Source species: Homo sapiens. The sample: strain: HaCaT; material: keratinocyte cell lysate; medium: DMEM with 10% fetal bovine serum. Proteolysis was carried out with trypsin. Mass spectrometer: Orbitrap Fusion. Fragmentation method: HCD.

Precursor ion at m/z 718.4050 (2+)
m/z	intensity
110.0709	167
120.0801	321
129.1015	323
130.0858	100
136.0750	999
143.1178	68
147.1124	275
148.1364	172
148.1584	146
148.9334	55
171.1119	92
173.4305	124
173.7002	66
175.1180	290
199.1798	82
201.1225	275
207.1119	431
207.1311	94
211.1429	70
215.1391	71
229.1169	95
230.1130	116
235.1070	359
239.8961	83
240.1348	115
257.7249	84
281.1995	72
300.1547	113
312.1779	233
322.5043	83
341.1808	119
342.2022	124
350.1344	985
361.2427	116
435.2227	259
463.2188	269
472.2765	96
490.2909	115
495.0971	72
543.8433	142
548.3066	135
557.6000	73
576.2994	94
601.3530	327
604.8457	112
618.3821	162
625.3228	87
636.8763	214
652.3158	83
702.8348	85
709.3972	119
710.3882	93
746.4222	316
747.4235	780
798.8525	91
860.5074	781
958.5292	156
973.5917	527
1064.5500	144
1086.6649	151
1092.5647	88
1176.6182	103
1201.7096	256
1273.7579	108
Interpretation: YADLLLEKETLK, 99%
Chemical formula: C66H110N14O21 | Precursor error: -1.1 ppm | Precursor neutral mass: 1434.795 Da
Annotation:
110.0709	167	n/a
120.0801	321	n/a
129.1015	323	y1-H2O
130.0858	100	y1-NH3
136.0750	999	Imm-Y
143.1178	68	n/a
147.1124	275	y1
148.1364	172	n/a
148.1584	146	n/a
148.9334	55	n/a
171.1119	92	n/a
173.4305	124	n/a
173.7002	66	n/a
175.1180	290	n/a
199.1798	82	n/a
201.1225	275	int(DL-CO)
207.1119	431	a2
207.1311	94	n/a
211.1429	70	n/a
215.1391	71	int(TL)
229.1169	95	int(DL)
230.1130	116	n/a
235.1070	359	b2
239.8961	83	n/a
240.1348	115	n/a
257.7249	84	n/a
281.1995	72	n/a
300.1547	113	int(ADL)
312.1779	233	n/a
322.5043	83	n/a
341.1808	119	n/a
342.2022	124	int(DLL)
350.1344	985	b3
361.2427	116	y3
435.2227	259	a4
463.2188	269	b4
472.2765	96	y4-H2O
490.2909	115	y4
495.0971	72	n/a
543.8433	142	y9++
548.3066	135	a5
557.6000	73	n/a
576.2994	94	b5
601.3530	327	y10++
604.8457	112	n/a
618.3821	162	y5
625.3228	87	n/a
636.8763	214	y11++
652.3158	83	n/a
702.8348	85	n/a
709.3972	119	parent-H2O++
710.3882	93	n/a
746.4222	316	n/a
747.4235	780	y6
798.8525	91	n/a
860.5074	781	y7
958.5292	156	n/a
973.5917	527	y8
1064.5500	144	n/a
1086.6649	151	y9
1092.5647	88	n/a
1176.6182	103	b10
1201.7096	256	y10
1273.7579	108	n/a